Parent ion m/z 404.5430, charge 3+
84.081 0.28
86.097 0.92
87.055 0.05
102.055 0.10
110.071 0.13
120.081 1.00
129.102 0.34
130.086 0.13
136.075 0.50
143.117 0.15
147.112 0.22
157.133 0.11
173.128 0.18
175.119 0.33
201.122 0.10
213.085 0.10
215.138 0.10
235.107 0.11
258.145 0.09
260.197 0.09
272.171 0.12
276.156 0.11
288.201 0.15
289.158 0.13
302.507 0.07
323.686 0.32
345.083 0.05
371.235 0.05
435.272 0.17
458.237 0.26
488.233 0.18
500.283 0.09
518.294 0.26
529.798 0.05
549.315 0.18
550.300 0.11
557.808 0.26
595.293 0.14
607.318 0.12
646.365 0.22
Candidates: {"VRSDFGDFIR": 0.99}
Modified residues: none
Precursor mass error: -1.9 ppm
Bonds covered: 6 of 9
Stretches of unproven order: V1-D4
Annotation:
84.081 0.28 "n/a"
86.097 0.92 "imm L/I"
87.055 0.05 "n/a"
102.055 0.10 "n/a"
110.071 0.13 "n/a"
120.081 1.00 "b2-NH3++"
129.102 0.34 "n/a"
130.086 0.13 "n/a"
136.075 0.50 "n/a"
143.117 0.15 "n/a"
147.112 0.22 "n/a"
157.133 0.11 "n/a"
173.128 0.18 "n/a"
175.119 0.33 "y1"
201.122 0.10 "n/a"
213.085 0.10 "n/a"
215.138 0.10 "n/a"
235.107 0.11 "n/a"
258.145 0.09 "n/a"
260.197 0.09 "n/a"
272.171 0.12 "n/a"
276.156 0.11 "n/a"
288.201 0.15 "y2"
289.158 0.13 "n/a"
302.507 0.07 "n/a"
323.686 0.32 "n/a"
345.083 0.05 "n/a"
371.235 0.05 "n/a"
435.272 0.17 "y3"
458.237 0.26 "b4"
488.233 0.18 "n/a"
500.283 0.09 "n/a"
518.294 0.26 "n/a"
529.798 0.05 "n/a"
549.315 0.18 "n/a"
550.300 0.11 "y4"
557.808 0.26 "n/a"
595.293 0.14 "n/a"
607.318 0.12 "y5"
646.365 0.22 "n/a"

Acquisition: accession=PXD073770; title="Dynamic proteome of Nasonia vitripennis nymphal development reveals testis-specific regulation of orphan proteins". organism=Nasonia vitripennis. Protein cleavage by trypsin. Instrument | Q Exactive HF.